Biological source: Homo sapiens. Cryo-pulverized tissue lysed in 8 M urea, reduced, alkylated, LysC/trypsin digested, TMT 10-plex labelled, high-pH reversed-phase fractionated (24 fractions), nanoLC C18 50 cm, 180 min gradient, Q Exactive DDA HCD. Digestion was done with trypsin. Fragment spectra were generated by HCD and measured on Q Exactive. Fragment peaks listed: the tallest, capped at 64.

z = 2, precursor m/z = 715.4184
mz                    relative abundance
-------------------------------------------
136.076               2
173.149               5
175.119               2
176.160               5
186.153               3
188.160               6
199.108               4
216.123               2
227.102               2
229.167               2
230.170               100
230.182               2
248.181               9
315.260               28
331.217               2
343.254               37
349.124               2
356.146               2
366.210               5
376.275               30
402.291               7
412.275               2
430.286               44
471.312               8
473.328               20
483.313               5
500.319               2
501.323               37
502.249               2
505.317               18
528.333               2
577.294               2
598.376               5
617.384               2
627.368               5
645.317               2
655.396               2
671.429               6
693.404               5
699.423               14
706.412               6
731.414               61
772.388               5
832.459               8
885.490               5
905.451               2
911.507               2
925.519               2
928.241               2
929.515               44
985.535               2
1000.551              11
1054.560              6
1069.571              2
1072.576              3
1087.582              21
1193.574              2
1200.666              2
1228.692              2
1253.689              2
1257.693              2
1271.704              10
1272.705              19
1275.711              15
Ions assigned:
intact tag: 230.170
y4: 731.414
b2: 430.286
y6: 929.515
b3: 501.323
b1: 343.254
y1: 376.275
a1: 315.260
y8: 1087.582
a3: 473.328
y2: 505.317
b5: 699.423
y7: 1000.551
y5: 832.459
a2: 402.291
b8: 1054.560
a5: 671.429
parent-H2O++: 706.412
b3-H2O: 483.313
y4++: 366.210
b4: 598.376
int(PT): 199.108
y8-H2O: 1069.571
b7: 925.519
int(PEE): 356.146
b2-H2O: 412.275
int(PE): 227.102
y6-H2O: 911.507
Suggested sequence: [TMT6plex]-ISAPTPEEK[TMT6plex] 0.99
Molecular formula: C58[13C]8H110N12[15N]2O20 | Backbone bonds with an ion: 7 of 8 | Source protein: Cytohesin-1 (CYTH1, Q15438) | Residues: 357-365 | Organism: Homo sapiens | Order not shown by the fragments: P6-E7